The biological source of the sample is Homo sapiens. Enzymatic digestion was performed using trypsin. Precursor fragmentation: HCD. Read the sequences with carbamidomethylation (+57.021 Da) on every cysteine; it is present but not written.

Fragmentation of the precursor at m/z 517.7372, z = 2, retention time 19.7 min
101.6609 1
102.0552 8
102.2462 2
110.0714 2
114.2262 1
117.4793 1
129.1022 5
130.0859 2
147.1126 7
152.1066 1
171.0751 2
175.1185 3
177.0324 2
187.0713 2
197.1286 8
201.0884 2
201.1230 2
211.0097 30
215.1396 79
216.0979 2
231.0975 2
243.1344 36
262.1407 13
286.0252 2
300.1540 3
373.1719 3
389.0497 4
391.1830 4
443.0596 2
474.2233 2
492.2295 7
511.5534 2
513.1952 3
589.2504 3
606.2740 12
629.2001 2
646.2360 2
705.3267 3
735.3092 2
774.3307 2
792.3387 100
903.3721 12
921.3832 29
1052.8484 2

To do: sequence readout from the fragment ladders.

At charge 2+, a precursor m/z of 517.7372 gives a neutral mass of 1033.460 Da.

Here is the y series, read from the C-terminus and starting from water plus a proton (19.018):
y1 147.1126: +128.0948 = K
y2 262.1407: +115.0281 = D
y3 391.1830: +129.0423 = possibly E
y4 492.2295: +101.0465 = T
y5 606.2740: +114.0445 = N
y6 735.3092: +129.0352 = E
y7 792.3387: +57.0295 = G
y8 921.3832: +129.0445 = E
Step from the last y ion to MH+: 113.08 = L/I

With a proton (1.007) as the starting point, the b ladder from the N-terminus reads:
b2 243.1344: +242.1271 = maybe E + L/I, or K + N; order not shown
b3 300.1540: +57.0196 = G

Partial sequence: LEGENT[gap 129.0423]DK. L stands for leucine or isoleucine, which have the same mass.

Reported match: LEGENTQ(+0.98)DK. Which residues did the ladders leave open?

129.0423 Da is Q(+0.98), whose residues add up to 129.043.
The peptide's calculated mass is 1033.456 Da.

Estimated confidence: 0.99
Explained peaks: imm. E = 102.0552 | y1-18 = 129.1022 | y1-17 = 130.0859 | y1 = 147.1126 | EG internal = 187.0713 | a2 = 215.1396 | NT internal = 216.0979 | TQ(+0.98) internal = 231.0975 | b2 = 243.1344 | y2 = 262.1407 | b3 = 300.1540 | y3-18 = 373.1719 | y3 = 391.1830 | y4-18 = 474.2233 | y4 = 492.2295 | y5-17 = 589.2504 | y5 = 606.2740 | y6 = 735.3092 | y7-18 = 774.3307 | y7 = 792.3387 | y8-18 = 903.3721 | y8 = 921.3832